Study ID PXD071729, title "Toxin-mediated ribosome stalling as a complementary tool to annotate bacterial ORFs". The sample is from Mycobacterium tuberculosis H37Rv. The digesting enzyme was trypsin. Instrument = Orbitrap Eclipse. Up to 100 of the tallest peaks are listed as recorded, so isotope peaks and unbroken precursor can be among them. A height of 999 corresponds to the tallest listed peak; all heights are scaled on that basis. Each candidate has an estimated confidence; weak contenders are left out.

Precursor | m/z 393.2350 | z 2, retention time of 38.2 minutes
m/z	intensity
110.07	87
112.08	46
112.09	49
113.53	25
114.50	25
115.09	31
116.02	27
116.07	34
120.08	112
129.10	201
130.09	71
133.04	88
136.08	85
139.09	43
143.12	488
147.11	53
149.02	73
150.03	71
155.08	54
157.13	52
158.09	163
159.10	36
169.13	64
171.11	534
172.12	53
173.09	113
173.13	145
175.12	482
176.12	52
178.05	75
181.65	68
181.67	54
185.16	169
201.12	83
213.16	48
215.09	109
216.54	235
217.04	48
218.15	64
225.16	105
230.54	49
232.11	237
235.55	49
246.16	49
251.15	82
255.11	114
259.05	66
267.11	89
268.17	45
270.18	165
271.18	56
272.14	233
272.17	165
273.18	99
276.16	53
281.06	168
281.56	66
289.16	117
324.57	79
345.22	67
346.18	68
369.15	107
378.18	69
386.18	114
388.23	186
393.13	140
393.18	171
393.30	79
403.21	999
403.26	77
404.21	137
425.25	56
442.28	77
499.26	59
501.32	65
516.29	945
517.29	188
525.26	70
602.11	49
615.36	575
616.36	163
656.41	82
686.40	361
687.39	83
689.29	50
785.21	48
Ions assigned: {"175.12": "y(1) +R", "289.16": "y(2) +N", "346.18": "y(3) +G", "403.21": "y(4) +G", "516.29": "y(5) +L", "615.36": "y(6) +V", "686.40": "y(7) +A", "171.11": "b(2) +VA", "270.18": "b(3) +V", "158.09": "y(1)-NH3", "272.14": "y(2)-NH3", "386.18": "y(4)-NH3", "499.26": "y(5)-NH3", "143.12": "a(2)", "185.16": "int. VL-CO", "213.16": "int. VL", "112.09": "imm. R-NH3", "159.10": "y(1)-NH3 13C", "172.12": "b(2) 13C", "176.12": "y(1) 13C", "404.21": "y(4) 13C", "517.29": "y(5) 13C", "616.36": "y(6) 13C"}
Match: VAVLGGNR
Probability: 99%
Precursor error: -0.1 ppm
Bond coverage: 7 of 7
From protein: Probable acetyl-CoA acyltransferase FadA2 (3-ketoacyl-CoA thiolase) (Beta-ketothiolase) (fadA2, O86361)
Protein positions: 15-22
Precursor neutral mass: 784.455 Da